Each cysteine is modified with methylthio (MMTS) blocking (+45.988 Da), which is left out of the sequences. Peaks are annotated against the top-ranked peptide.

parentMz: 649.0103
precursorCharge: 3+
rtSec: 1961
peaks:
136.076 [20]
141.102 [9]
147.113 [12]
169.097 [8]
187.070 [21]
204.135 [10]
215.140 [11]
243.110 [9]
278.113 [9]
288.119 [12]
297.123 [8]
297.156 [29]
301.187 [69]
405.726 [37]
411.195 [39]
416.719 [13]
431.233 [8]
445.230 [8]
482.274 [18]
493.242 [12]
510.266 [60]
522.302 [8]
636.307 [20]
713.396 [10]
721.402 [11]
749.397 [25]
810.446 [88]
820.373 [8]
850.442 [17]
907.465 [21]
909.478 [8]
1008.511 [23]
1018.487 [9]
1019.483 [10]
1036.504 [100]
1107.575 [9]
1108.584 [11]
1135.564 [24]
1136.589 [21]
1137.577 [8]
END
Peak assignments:
* 147.113 = y1
* 204.135 = y2
* 301.187 = y3
* 713.396 = y7
* 810.446 = y8
* 405.726 = y8^2
* 636.307 = b6
* 749.397 = b7
* 850.442 = b8
* 907.465 = b9
* 1036.504 = b10
* 1135.564 = b11
* 416.719 = b8-H2O^2
* 445.230 = b9-H2O^2
* 1018.487 = b10-H2O
* 1019.483 = b10-NH3
* 721.402 = a7
* 1008.511 = a10
* 1107.575 = a11
* 141.102 = internal PA-CO
* 169.097 = internal PA
* 187.070 = internal GE
* 215.140 = internal LT
* 243.110 = internal QN
* 288.119 = internal TGE
* 297.156 = internal PAQ
* 510.266 = internal PAQNV
* 1108.584 = a11 13C
Interpretation: RTFSGSLTGEVPAQNVPGK
Certainty: 0.99
Formula: C84H137N25O28
Precursor mass error: +1.3 ppm
Explained intensity: 80%
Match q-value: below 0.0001
Protein match: LOW QUALITY PROTEIN: apolipophorins-like (LOC103505251, A0A3Q0IJI9)
Location: 1456-1474
Measured neutral mass: 1944.009 Da
Residues the ladder does not order: R1-S6, A13-V16

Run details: The specimen is from Diaphorina citri. The enzyme used for digestion was trypsin. These spectra were measured on Q Exactive.